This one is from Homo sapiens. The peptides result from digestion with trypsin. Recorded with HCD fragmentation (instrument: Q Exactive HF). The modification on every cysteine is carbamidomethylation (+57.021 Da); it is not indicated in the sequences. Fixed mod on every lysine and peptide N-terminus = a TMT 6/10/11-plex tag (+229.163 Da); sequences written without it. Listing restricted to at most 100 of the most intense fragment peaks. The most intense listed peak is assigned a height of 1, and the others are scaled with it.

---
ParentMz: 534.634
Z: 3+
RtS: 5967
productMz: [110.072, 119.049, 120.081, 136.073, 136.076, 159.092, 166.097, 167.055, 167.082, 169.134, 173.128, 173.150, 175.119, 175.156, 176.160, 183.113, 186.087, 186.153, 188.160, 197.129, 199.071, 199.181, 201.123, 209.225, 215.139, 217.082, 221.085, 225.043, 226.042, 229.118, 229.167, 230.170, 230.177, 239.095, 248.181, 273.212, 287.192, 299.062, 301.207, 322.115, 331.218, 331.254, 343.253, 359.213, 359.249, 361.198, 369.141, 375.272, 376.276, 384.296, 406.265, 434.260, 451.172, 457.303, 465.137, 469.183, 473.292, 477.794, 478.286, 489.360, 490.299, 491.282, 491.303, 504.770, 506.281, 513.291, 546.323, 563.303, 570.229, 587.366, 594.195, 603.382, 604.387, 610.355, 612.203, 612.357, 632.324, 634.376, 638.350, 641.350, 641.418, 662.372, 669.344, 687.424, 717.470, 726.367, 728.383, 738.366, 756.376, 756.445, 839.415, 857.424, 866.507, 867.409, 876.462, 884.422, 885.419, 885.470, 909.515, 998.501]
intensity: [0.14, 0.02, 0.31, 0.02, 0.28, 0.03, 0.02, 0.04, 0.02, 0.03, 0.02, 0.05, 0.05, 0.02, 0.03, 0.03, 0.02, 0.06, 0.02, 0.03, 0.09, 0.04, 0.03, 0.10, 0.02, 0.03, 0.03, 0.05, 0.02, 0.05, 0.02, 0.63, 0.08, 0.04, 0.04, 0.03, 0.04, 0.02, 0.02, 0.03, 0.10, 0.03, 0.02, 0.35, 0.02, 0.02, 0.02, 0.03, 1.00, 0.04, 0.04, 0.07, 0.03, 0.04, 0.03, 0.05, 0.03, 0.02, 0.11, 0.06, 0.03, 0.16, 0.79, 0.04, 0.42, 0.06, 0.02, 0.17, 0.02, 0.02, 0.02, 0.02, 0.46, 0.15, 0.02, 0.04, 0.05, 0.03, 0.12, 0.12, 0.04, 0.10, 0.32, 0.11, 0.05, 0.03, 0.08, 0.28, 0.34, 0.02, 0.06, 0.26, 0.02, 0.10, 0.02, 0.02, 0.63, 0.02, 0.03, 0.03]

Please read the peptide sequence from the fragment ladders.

The precursor at m/z 534.634, charge 3+, has a neutral mass of 1600.880 Da.

Take water plus a proton (19.018) as the start and read the y series from the C-terminus:
y1 376.276: +357.258 = K(+229.16)
y2 491.303: +115.027 = D
y3 604.387: +113.084 = L/I
y4 717.470: +113.083 = L/I
Delta (MH+ - last y): 884.42 = a gap (residues unknown)

From the N-terminus, the b series, with one proton (1.007) as its origin:
b1 359.213: +358.206 = E with the terminal +229.16
b2 506.281: +147.068 = F
b3 669.344: +163.063 = Y
b4 756.376: +87.032 = S
b5 885.419: +129.043 = E
b6 998.501: +113.082 = L/I
From the end of the b ladder to the whole peptide (MH+, less water): 585.38 = a gap (residues unknown)

With a calculated mass of 1600.875 Da, EFYSEILDK is the matched peptide. The mass differences alone cannot distinguish L from I.

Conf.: secure
Peak assignments: 120.081 (immonium F), 136.076 (immonium Y), 199.071 (int. SE-H2O), 201.123 (int. LD-CO), 217.082 (int. SE), 229.118 (int. LD), 230.170 (intact tag), 331.218 (a1), 359.213 (b1), 359.249 (y1-NH3), 376.276 (y1), 473.292 (y2-H2O), 478.286 (a2), 491.303 (y2), 506.281 (b2), 587.366 (y3-NH3), 604.387 (y3), 641.350 (a3), 669.344 (b3), 717.470 (y4), 728.383 (a4), 738.366 (b4-H2O), 756.376 (b4), 857.424 (a5), 867.409 (b5-H2O), 885.419 (b5), 998.501 (b6)